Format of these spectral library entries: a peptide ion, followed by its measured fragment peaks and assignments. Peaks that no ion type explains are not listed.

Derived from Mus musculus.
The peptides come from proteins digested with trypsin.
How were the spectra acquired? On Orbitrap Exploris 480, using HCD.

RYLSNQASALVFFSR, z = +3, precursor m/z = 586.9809
BEGIN PEAKS
#1 120.081	1.00 [imm(F)]
#2 136.076	0.28 [imm(Y)]
#3 175.119	0.10 [y_1]
#4 308.663	0.05 [b_5-H2O(2+)]
#5 317.669	0.06 [b_5(2+)]
#6 381.700	0.08 [b_6(2+)]
#7 392.191	0.07 [y_3-NH3]
#8 409.219	0.12 [y_3]
#9 417.219	0.05 [b_7(2+)]
#10 433.256	0.16 [b_3]
#11 451.725	0.08 [b_8-H2O(2+)]
#12 487.244	0.04 [b_9-H2O(2+)]
#13 502.279	0.05 [b_4-H2O]
#14 520.283	0.10 [b_4]
#15 556.288	0.39 [y_4]
#16 634.332	0.21 [b_5]
#17 655.357	0.42 [y_5]
#18 734.394	0.06 [a_6]
#19 762.388	0.20 [b_6]
#20 768.443	0.23 [y_6]
#21 784.388	0.07 [b_14-NH3(2+)]
#22 805.429	0.06 [a_7]
#23 833.428	0.06 [b_7]
#24 839.484	0.17 [y_7]
#25 902.448	0.07 [b_8-H2O]
#26 920.455	0.05 [b_8]
#27 926.510	0.36 [y_8]
#28 974.464	0.03 [b_9-NH3]
#29 991.494	0.18 [b_9]
#30 997.542	0.09 [y_9]
#31 1076.587	0.03 [a_10]
#32 1104.577	0.07 [b_10]
END PEAKS
Chance of being right: 99%

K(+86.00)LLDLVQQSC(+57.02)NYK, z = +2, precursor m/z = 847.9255
BEGIN PEAKS
#1 129.103	0.14 [y_1-H2O]
#2 130.087	0.07 [y_1-NH3]
#3 136.076	0.13 [imm(Y)]
#4 147.113	0.14 [y_1]
#5 187.108	0.17 [a_1]
#6 201.124	0.05 [int(LD-CO)]
#7 228.135	0.06 [int(VQ)]
#8 229.118	0.10 [int(LD)]
#9 248.071	0.05 [int(SC(+57.02))]
#10 257.126	0.07 [int(QQ)]
#11 275.082	0.05 [int(C(+57.02)N)]
#12 300.192	0.50 [a_2]
#13 310.176	0.15 [y_2]
#14 328.187	0.56 [b_2]
#15 342.202	0.30 [int(LLD)]
#16 344.157	0.04 [int(QQS)]
#17 362.114	0.04 [int(SC(+57.02)N)]
#18 407.194	0.06 [y_3-NH3]
#19 413.277	0.05 [a_3]
#20 424.220	0.16 [y_3]
#21 441.272	0.17 [b_3]
#22 455.287	0.07 [int(LLDL)]
#23 490.169	0.04 [int(QSC(+57.02)N)]
#24 525.178	0.05 [int(SC(+57.02)NY)]
#25 556.301	0.20 [b_4]
#26 567.227	0.06 [y_4-NH3]
#27 584.249	0.32 [y_4]
#28 654.261	0.07 [y_5-NH3]
#29 671.281	0.82 [y_5]
#30 782.315	0.30 [y_6-NH3]
#31 799.341	0.52 [y_6]
#32 909.391	0.24 [y_7-H2O]
#33 910.376	0.76 [y_7-NH3]
#34 927.401	0.99 [y_7]
#35 1009.442	0.09 [y_8-NH3]
#36 1026.469	0.97 [y_8]
#37 1122.534	0.08 [y_9-NH3]
#38 1139.554	0.52 [y_9]
#39 1237.563	0.15 [y_10-NH3]
#40 1254.582	0.94 [y_10]
#41 1349.646	0.05 [y_11-H2O]
#42 1350.629	0.13 [y_11-NH3]
#43 1367.665	1.00 [y_11]
#44 1480.754	0.14 [y_12]
END PEAKS
Chance of being right: 99%

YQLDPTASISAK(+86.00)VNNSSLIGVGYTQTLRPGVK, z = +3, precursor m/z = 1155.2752
BEGIN PEAKS
#1 129.103	0.13 [y_1-H2O]
#2 136.076	0.76 [imm(Y)]
#3 242.151	0.04 [int(QL)]
#4 264.133	0.05 [a_2]
#5 270.145	0.04 [int(PTA)]
#6 275.102	0.15 [b_2-NH3]
#7 292.129	1.00 [b_2]
#8 357.178	0.11 [int(QLD)]
#9 385.172	0.04 [int(DPTA)]
#10 400.254	0.21 [y_4]
#11 405.211	0.15 [b_3]
#12 503.214	0.08 [b_4-NH3]
#13 520.239	0.26 [b_4]
#14 556.359	0.07 [y_5]
#15 610.340	0.10 [y_11(2+)]
#16 669.444	0.05 [y_6]
#17 688.391	0.08 [y_13(2+)]
#18 770.487	0.07 [y_7]
#19 789.385	0.05 [b_7]
#20 898.534	0.10 [y_8]
#21 989.494	0.04 [b_9]
#22 999.594	0.10 [y_9]
#23 1002.551	0.07 [y_19(2+)]
#24 1052.100	0.05 [y_20(2+)]
#25 1162.638	0.06 [y_10]
#26 1219.675	0.37 [y_11]
#27 1318.737	0.10 [y_12]
#28 1375.776	0.46 [y_13]
#29 1488.859	0.15 [y_14]
#30 1775.993	0.05 [y_17]
END PEAKS
Chance of being right: 99%

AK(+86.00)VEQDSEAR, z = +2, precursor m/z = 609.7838
BEGIN PEAKS
#1 158.093	0.02 [y_1-NH3]
#2 175.119	0.07 [y_1]
#3 201.123	0.01 [int(VE-CO)]
#4 229.119	0.02 [int(VE)]
#5 246.156	0.12 [y_2]
#6 258.146	0.03 [a_2]
#7 269.114	0.02 [b_2-NH3]
#8 286.140	0.34 [b_2]
#9 375.202	0.02 [y_3]
#10 385.210	0.04 [b_3]
#11 462.231	0.20 [y_4]
#12 577.258	0.15 [y_5]
#13 687.310	0.03 [y_6-H2O]
#14 688.293	0.08 [y_6-NH3]
#15 705.317	0.28 [y_6]
#16 816.350	0.08 [y_7-H2O]
#17 834.360	0.80 [y_7]
#18 915.425	0.03 [y_8-H2O]
#19 916.401	0.05 [y_8-NH3]
#20 933.429	1.00 [y_8]
END PEAKS
Chance of being right: 99%

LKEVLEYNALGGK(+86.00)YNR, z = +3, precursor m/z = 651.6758
BEGIN PEAKS
#1 136.076	1.00 [imm(Y)]
#2 158.093	0.16 [y_1-NH3]
#3 175.119	0.39 [y_1]
#4 228.134	0.12 [int(LGG)]
#5 242.187	0.19 [b_2]
#6 272.135	0.08 [y_2-NH3]
#7 289.162	0.22 [y_2]
#8 342.206	0.11 [int(EVL)]
#9 349.150	0.16 [int(YNA)]
#10 371.229	0.13 [b_3]
#11 389.146	0.14 [int(EYN-H2O)]
#12 407.156	0.08 [int(EYN)]
#13 435.201	0.16 [y_3-NH3]
#14 452.224	0.72 [y_3]
#15 470.298	0.23 [b_4]
#16 478.195	0.08 [int(EYNA)]
#17 495.271	0.11 [b_8(2+)]
#18 530.785	0.15 [b_9(2+)]
#19 583.387	0.18 [b_5]
#20 712.425	0.40 [b_6]
#21 857.473	0.11 [b_7-H2O]
#22 875.491	0.37 [b_7]
#23 989.536	0.38 [b_8]
#24 1042.554	0.08 [b_9-H2O]
#25 1043.545	0.11 [b_9-NH3]
#26 1060.568	0.77 [b_9]
END PEAKS
Chance of being right: 99%

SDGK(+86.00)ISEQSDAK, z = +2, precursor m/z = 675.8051
BEGIN PEAKS
#1 129.103	0.05 [y_1-H2O]
#2 130.087	0.02 [y_1-NH3]
#3 147.113	0.05 [y_1]
#4 175.072	0.06 [a_2]
#5 200.140	0.02 [y_2-H2O]
#6 201.124	0.01 [y_2-NH3]
#7 203.066	0.16 [b_2]
#8 217.081	0.01 [int(SE)]
#9 218.150	0.11 [y_2]
#10 242.078	0.02 [b_3-H2O]
#11 260.084	0.03 [b_3]
#12 272.124	0.06 [int(GK(+86.00))]
#13 331.124	0.03 [int(QSD)]
#14 333.179	0.06 [y_3]
#15 345.138	0.02 [int(SEQ)]
#16 387.152	0.02 [int(DGK(+86.00))]
#17 420.209	0.12 [y_4]
#18 446.187	0.02 [a_4]
#19 456.173	0.02 [b_4-H2O]
#20 458.223	0.01 [int(ISEQ)]
#21 474.183	0.13 [b_4]
#22 531.247	0.06 [y_5-NH3]
#23 548.272	0.10 [y_5]
#24 659.303	0.03 [y_6-H2O]
#25 660.287	0.04 [y_6-NH3]
#26 746.333	0.05 [y_7-H2O]
#27 764.343	1.00 [y_7]
#28 859.417	0.05 [y_8-H2O]
#29 877.427	0.73 [y_8]
END PEAKS
Chance of being right: 99%